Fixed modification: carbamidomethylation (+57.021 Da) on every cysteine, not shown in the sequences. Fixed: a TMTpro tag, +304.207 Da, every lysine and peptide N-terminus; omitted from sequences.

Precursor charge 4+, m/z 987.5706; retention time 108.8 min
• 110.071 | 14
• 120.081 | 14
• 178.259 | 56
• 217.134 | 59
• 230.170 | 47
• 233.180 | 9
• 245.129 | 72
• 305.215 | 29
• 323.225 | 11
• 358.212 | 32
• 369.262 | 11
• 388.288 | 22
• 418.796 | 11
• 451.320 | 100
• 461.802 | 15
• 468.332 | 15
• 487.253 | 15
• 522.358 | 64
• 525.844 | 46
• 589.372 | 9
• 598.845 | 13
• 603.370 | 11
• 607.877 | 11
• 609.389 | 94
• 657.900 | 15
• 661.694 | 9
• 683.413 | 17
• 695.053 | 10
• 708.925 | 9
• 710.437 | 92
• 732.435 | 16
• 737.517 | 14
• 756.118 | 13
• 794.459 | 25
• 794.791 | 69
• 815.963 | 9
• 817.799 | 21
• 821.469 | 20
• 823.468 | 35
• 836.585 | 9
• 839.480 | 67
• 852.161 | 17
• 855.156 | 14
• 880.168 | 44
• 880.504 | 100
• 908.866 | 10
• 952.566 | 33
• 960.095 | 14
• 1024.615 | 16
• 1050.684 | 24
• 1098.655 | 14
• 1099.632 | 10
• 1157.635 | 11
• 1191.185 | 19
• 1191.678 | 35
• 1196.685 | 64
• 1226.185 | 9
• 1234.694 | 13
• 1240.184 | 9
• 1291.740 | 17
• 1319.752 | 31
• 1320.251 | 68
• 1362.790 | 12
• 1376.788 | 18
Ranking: {"KVVDYTTAKEFADSLGIPFLETSAK": 0.99}
Modifications: only the fixed ones; Monoisotopic mass: 3946.2449 Da; Matched intensity: 79%; Cleavages seen: 20 of 24; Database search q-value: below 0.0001; Protein: Ras-related protein Rab-1A (Rab1a, P62821)
Matched peaks:
• 110.071 | 14 ?
• 120.081 | 14 imm. F
• 178.259 | 56 ?
• 217.134 | 59 int(PF-28)
• 230.170 | 47 ?
• 233.180 | 9 ?
• 245.129 | 72 int(PF)
• 305.215 | 29 cleaved tag
• 323.225 | 11 ?
• 358.212 | 32 int(IPF)
• 369.262 | 11 b1^2
• 388.288 | 22 ?
• 418.796 | 11 b2^2
• 451.320 | 100 y1
• 461.802 | 15 ?
• 468.332 | 15 b3^2
• 487.253 | 15 int(PFLE)
• 522.358 | 64 y2
• 525.844 | 46 b4^2
• 589.372 | 9 ?
• 598.845 | 13 y8^2
• 603.370 | 11 ?
• 607.877 | 11 ?
• 609.389 | 94 y3
• 657.900 | 15 b6^2
• 661.694 | 9 ?
• 683.413 | 17 b10^3
• 695.053 | 10 ?
• 708.925 | 9 ?
• 710.437 | 92 y4
• 732.435 | 16 b11^3
• 737.517 | 14 b1
• 756.118 | 13 b12^3
• 794.459 | 25 b13^3
• 794.791 | 69 b13^3 M+1
• 815.963 | 9 ?
• 817.799 | 21 ?
• 821.469 | 20 y5-18
• 823.468 | 35 b14^3
• 836.585 | 9 b2
• 839.480 | 67 y5
• 852.161 | 17 ?
• 855.156 | 14 ?
• 880.168 | 44 b16^3
• 880.504 | 100 b16^3 M+1
• 908.866 | 10 ?
• 952.566 | 33 y6
• 960.095 | 14 b9^2
• 1024.615 | 16 b10^2
• 1050.684 | 24 b4
• 1098.655 | 14 ?
• 1099.632 | 10 y7
• 1157.635 | 11 ?
• 1191.185 | 19 b13^2
• 1191.678 | 35 b13^2 M+1
• 1196.685 | 64 y8
• 1226.185 | 9 b14-17^2
• 1234.694 | 13 b14^2
• 1240.184 | 9 ?
• 1291.740 | 17 ?
• 1319.752 | 31 b16^2
• 1320.251 | 68 b16^2 M+1
• 1362.790 | 12 ?
• 1376.788 | 18 ?

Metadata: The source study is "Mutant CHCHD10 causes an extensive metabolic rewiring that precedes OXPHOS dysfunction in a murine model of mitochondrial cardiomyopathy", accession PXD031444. The sample originates from Mus musculus. Conditions of this sample: material: heart. Digest: trypsin. MS/MS on Orbitrap Fusion Lumos, fragmentation by HCD.